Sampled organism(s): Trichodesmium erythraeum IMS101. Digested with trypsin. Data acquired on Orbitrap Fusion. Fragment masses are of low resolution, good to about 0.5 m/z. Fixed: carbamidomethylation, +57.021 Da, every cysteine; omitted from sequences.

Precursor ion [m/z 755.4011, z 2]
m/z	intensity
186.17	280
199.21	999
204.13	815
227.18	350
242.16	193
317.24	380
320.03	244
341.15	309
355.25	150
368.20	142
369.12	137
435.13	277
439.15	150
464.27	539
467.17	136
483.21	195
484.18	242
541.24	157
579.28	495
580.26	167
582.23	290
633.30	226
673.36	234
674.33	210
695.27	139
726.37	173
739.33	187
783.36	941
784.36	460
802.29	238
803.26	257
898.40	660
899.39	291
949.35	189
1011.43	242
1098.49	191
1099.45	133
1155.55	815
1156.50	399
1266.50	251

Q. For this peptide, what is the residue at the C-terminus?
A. Lysine, symbol K.

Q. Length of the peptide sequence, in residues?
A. 14 residues.

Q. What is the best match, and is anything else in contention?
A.
1. LLQGSLDGFDFIGK | 99%

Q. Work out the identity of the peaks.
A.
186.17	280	y2-H2O
199.21	999	a2
204.13	815	y2
227.18	350	b2
242.16	193	?
317.24	380	y3
320.03	244	?
341.15	309	?
355.25	150	b3
368.20	142	?
369.12	137	?
435.13	277	?
439.15	150	?
464.27	539	y4
467.17	136	?
483.21	195	?
484.18	242	?
541.24	157	?
579.28	495	y5
580.26	167	y5 isotope
582.23	290	?
633.30	226	y12-H2O^2+
673.36	234	?
674.33	210	?
695.27	139	?
726.37	173	y6
739.33	187	?
783.36	941	y7
784.36	460	?
802.29	238	?
803.26	257	?
898.40	660	y8
899.39	291	y8 isotope
949.35	189	?
1011.43	242	y9
1098.49	191	y10
1099.45	133	y10 isotope
1155.55	815	y11
1156.50	399	y11 isotope
1266.50	251	y12-NH3

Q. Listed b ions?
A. b2 and b3.

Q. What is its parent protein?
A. DUF2993 domain-containing protein (Tery_4285, Q10WU3), residues 50 to 63.

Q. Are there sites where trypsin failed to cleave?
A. No.

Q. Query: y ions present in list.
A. y2, y3, y4, y5, y6, y7, y8, y9, y10 and y11.